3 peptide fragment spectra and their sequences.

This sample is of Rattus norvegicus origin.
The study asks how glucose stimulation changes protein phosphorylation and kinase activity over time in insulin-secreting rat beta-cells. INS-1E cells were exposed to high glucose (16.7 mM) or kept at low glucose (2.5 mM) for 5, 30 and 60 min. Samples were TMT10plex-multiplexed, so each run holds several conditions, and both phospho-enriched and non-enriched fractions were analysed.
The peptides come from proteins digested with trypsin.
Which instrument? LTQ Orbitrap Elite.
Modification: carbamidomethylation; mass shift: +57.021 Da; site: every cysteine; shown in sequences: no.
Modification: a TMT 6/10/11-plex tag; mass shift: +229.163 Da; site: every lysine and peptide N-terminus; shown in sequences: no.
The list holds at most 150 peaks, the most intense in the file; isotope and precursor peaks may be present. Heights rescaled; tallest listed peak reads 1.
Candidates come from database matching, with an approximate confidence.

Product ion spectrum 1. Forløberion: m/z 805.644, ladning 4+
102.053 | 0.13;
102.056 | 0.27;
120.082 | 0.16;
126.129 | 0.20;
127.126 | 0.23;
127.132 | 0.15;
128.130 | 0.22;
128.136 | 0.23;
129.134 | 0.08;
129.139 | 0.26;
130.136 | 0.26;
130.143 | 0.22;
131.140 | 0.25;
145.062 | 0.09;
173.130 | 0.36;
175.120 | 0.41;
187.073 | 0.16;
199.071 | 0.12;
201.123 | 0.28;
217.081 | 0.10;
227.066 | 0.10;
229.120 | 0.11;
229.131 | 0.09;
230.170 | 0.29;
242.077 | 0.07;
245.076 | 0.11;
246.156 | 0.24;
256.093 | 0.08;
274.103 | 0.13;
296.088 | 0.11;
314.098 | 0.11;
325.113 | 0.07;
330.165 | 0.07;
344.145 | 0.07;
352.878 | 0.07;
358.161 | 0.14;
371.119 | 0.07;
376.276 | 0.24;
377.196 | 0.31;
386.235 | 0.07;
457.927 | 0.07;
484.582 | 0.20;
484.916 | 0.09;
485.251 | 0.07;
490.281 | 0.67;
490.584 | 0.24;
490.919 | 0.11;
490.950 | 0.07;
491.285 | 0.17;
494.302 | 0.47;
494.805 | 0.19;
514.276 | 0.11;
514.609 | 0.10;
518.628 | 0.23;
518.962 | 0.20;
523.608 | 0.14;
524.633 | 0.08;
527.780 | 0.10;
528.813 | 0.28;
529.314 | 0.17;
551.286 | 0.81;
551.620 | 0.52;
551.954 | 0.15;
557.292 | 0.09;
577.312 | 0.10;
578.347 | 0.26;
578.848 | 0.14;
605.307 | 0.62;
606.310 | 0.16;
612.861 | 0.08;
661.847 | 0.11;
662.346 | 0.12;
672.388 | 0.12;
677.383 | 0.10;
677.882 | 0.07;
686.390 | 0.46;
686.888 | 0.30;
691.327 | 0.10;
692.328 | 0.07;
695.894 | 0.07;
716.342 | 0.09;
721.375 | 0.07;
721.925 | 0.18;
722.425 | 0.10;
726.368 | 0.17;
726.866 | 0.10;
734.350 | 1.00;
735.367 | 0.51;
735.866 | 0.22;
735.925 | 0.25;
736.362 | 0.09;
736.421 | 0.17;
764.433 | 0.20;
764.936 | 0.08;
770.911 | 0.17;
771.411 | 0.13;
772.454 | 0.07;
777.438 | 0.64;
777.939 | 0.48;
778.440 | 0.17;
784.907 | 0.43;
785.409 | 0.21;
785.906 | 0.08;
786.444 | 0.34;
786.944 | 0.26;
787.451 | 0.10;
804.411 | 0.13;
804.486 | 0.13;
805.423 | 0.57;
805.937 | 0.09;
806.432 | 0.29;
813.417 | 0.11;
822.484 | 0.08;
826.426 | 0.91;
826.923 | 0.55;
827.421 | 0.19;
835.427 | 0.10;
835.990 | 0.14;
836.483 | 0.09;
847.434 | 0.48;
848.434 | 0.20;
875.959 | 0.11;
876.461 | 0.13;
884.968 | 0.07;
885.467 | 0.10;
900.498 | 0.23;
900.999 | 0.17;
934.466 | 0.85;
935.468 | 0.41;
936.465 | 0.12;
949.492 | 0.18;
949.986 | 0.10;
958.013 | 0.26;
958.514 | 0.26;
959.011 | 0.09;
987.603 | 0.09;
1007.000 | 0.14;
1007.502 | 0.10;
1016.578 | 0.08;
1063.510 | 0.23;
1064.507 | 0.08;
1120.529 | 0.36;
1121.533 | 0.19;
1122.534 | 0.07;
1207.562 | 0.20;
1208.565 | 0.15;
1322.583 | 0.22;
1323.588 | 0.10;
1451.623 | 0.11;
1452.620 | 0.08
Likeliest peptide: KREDS[+79.9663]VSEVTVEDSGESLEDLMAR, 98%
Explained peaks: imm(E) 102.06 | reporter ion 126.13 | reporter ion 127.13 | reporter ion 127.13 | reporter ion 128.13 | reporter ion 128.14 | reporter ion 129.13 | reporter ion 129.14 | reporter ion 130.14 | reporter ion 130.14 | reporter ion 131.14 | int(SG) 145.06 | int(VT-CO) 173.13 | y1 175.12 | int(GE) 187.07 | int(SE-H2O) 199.07 | int(VT) 201.12 | int(SE) 217.08 | int(ED-H2O) 227.07 | int(EV) 229.12 | y2-NH3 229.13 | tag ion 230.17 | int(ED) 245.08 | y2 246.16 | int(SGE-H2O) 256.09 | int(SGE) 274.10 | int(EVT) 330.17 | int(VED) 344.15 | int(LED) 358.16 | y3 377.20 | y4 490.28 | b8^3 490.58 | b8^3 isotope 490.92 | b4^2 494.30 | b4^2 isotope 494.81 | b9^3 523.61 | b5-H3PO4^2 528.81 | b5-H3PO4^2 isotope 529.31 | b10^3 557.29 | b6-H3PO4^2 578.35 | b6-H3PO4^2 isotope 578.85 | y5 605.31 | y5 isotope 606.31 | b7-H2O^2 661.85 | b7-H2O^2 isotope 662.35 | b8-H3PO4^2 686.39 | b8-H3PO4^2 isotope 686.89 | y6-H2O 716.34 | b8-H2O^2 726.37 | b8-H2O^2 isotope 726.87 | y6 734.35 | b8^2 735.37 | b8^2 isotope 735.87 | b9-H3PO4^2 735.93 | b8^2 2nd isotope 736.36 | b9-H3PO4^2 isotope 736.42 | b9^2 784.91 | b9^2 isotope 785.41 | b9^2 2nd isotope 785.91 | b10-H3PO4^2 786.44 | b10-H3PO4^2 isotope 786.94 | b10-H3PO4^2 2nd isotope 787.45 | b10-H2O^2 826.43 | b10-H2O^2 isotope 826.92 | b10-H2O^2 2nd isotope 827.42 | b10^2 835.43 | y7 847.43 | y7 isotope 848.43 | b11-H2O^2 875.96 | b11-H2O^2 isotope 876.46 | b11^2 884.97 | b11^2 isotope 885.47 | b12-H3PO4^2 900.50 | b12-H3PO4^2 isotope 901.00 | y8 934.47 | y8 isotope 935.47 | y8 2nd isotope 936.47 | b12^2 949.49 | b12^2 isotope 949.99 | b13-H3PO4^2 958.01 | b13-H3PO4^2 isotope 958.51 | b13-H3PO4^2 2nd isotope 959.01 | b4 987.60 | b13^2 1007.00 | b13^2 isotope 1007.50 | y9 1063.51 | y9 isotope 1064.51 | y10 1120.53 | y10 isotope 1121.53 | y10 2nd isotope 1122.53 | y11 1207.56 | y11 isotope 1208.57 | y12 1322.58 | y12 isotope 1323.59 | y13 1451.62 | y13 isotope 1452.62

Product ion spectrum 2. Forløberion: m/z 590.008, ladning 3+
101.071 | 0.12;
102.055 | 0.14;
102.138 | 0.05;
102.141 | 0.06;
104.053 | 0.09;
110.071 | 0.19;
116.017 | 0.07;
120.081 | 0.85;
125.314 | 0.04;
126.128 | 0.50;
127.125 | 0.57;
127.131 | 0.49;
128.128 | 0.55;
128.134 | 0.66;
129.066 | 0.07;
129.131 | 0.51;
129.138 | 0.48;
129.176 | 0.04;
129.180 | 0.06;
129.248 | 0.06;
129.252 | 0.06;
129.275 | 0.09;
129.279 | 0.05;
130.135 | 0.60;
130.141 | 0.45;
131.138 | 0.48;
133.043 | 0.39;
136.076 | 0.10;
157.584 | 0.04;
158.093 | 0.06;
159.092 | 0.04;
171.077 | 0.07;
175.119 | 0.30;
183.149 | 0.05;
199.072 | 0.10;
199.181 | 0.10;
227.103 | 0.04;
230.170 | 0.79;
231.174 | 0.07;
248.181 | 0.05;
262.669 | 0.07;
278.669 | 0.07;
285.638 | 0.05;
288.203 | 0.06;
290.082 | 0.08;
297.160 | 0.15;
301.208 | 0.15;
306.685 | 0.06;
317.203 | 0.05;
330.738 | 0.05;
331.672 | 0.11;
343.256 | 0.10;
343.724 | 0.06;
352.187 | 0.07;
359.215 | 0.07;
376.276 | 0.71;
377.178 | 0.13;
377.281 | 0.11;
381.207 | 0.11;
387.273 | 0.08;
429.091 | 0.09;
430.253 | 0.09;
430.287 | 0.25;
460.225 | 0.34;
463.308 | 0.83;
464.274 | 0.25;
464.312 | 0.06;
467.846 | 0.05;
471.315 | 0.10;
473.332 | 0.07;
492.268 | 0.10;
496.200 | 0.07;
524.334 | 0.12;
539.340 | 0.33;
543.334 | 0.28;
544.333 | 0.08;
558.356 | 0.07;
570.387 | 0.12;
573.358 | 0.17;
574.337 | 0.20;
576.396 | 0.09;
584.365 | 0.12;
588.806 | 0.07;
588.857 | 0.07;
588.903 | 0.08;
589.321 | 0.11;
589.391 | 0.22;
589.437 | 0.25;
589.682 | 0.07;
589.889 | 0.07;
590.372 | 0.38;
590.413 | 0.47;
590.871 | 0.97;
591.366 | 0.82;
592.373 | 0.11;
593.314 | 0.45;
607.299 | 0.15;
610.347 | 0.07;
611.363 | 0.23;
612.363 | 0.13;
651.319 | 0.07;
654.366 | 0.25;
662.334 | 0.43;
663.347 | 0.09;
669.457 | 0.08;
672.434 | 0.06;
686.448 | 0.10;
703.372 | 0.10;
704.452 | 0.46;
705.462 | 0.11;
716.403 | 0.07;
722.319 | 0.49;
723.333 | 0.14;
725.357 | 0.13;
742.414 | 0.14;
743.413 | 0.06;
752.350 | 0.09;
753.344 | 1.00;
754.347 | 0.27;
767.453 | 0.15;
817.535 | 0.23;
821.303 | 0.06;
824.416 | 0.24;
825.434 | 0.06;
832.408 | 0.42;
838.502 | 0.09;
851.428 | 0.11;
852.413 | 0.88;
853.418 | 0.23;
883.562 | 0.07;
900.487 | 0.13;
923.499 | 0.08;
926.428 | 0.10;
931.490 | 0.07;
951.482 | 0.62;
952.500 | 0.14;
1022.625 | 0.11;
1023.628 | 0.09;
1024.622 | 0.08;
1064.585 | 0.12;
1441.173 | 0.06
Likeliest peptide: AYECVVLLQSK, 99%
Species: Rattus norvegicus
Explained peaks: imm(Q) 101.07 | imm(E) 102.06 | reporter ion 126.13 | reporter ion 127.13 | reporter ion 127.13 | reporter ion 128.13 | reporter ion 128.13 | reporter ion 129.13 | reporter ion 129.14 | reporter ion 130.14 | reporter ion 130.14 | reporter ion 131.14 | imm(C(cam)) 133.04 | imm(Y) 136.08 | tag ion 230.17 | tag ion isotope 231.17 | b1 301.21 | y4-H2O^2 343.72 | y1 376.28 | y1 isotope 377.28 | y2 463.31 | b2 464.27 | y2 isotope 464.31 | y3-H2O 573.36 | y3-NH3 574.34 | b3 593.31 | y4 704.45 | b4 753.34 | b4 isotope 754.35 | y5 817.54 | a5 824.42 | b5 852.41 | b5 isotope 853.42 | b6 951.48

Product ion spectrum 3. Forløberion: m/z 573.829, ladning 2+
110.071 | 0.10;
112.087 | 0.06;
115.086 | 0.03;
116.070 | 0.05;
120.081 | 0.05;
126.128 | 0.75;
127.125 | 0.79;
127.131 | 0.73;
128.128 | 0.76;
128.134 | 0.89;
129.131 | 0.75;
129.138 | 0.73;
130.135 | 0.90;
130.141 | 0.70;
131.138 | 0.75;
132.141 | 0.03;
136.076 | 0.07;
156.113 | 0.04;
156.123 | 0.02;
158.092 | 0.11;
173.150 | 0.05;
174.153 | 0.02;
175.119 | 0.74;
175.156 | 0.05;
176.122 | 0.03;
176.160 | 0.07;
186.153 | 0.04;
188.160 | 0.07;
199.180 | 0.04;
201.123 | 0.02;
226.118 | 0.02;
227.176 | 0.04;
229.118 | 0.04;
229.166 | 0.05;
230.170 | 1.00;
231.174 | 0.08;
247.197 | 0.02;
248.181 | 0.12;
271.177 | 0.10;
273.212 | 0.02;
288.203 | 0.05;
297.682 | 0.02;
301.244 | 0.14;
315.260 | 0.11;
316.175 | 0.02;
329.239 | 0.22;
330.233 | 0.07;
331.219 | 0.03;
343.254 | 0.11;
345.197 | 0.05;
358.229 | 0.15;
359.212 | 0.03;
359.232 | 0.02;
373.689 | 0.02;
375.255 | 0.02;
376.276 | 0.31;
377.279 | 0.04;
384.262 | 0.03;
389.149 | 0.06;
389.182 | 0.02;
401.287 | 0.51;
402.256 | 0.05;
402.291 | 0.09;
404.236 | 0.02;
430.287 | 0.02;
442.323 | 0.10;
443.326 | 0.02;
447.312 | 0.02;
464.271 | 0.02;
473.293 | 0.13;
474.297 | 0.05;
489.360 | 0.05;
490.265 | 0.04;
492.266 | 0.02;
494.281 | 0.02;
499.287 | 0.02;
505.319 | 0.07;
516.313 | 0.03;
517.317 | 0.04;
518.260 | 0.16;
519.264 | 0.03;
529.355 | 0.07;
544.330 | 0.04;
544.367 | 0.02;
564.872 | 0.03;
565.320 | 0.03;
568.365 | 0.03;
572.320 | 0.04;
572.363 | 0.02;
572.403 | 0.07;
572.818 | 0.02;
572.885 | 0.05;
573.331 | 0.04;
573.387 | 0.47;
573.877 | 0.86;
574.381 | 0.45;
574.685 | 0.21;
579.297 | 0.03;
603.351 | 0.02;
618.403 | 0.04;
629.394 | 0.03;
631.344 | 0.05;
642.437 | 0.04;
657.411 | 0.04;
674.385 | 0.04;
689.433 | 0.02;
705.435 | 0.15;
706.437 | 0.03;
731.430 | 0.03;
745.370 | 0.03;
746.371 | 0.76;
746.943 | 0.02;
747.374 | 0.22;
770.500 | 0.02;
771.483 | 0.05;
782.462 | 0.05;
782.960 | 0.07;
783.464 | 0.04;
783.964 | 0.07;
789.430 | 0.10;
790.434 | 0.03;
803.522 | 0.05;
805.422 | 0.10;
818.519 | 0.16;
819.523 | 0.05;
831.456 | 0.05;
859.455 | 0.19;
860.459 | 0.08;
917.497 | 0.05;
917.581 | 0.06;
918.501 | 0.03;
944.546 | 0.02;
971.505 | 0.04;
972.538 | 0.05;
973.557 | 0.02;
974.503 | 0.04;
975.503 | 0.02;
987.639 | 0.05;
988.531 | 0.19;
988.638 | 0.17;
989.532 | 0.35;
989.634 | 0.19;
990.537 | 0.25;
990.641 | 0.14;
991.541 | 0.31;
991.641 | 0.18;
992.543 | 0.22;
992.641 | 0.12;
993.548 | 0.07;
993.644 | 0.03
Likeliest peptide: QCLDLLR, 99%
Species: Rattus norvegicus
Explained peaks: imm(R-NH3) 112.09 | reporter ion 126.13 | reporter ion 127.13 | reporter ion 127.13 | reporter ion 128.13 | reporter ion 128.13 | reporter ion 129.13 | reporter ion 129.14 | reporter ion 130.14 | reporter ion 130.14 | reporter ion 131.14 | reporter ion isotope 132.14 | y1-NH3 158.09 | y1 175.12 | y1 isotope 176.12 | tag ion 230.17 | tag ion isotope 231.17 | y2-NH3 271.18 | y2 288.20 | a1 330.23 | b1 358.23 | b1 isotope 359.23 | y3-NH3 384.26 | int(CLD) 389.15 | y3 401.29 | y3 isotope 402.29 | a2 490.27 | y4-NH3 499.29 | y4 516.31 | b2 518.26 | b2 isotope 519.26 | p-NH3^2 565.32 | a3 603.35 | y5 629.39 | b3 631.34 | b4 746.37 | b4 isotope 747.37 | y6 789.43 | y6 isotope 790.43 | a5 831.46 | b5 859.46 | b5 isotope 860.46 | a6 944.55 | b6 972.54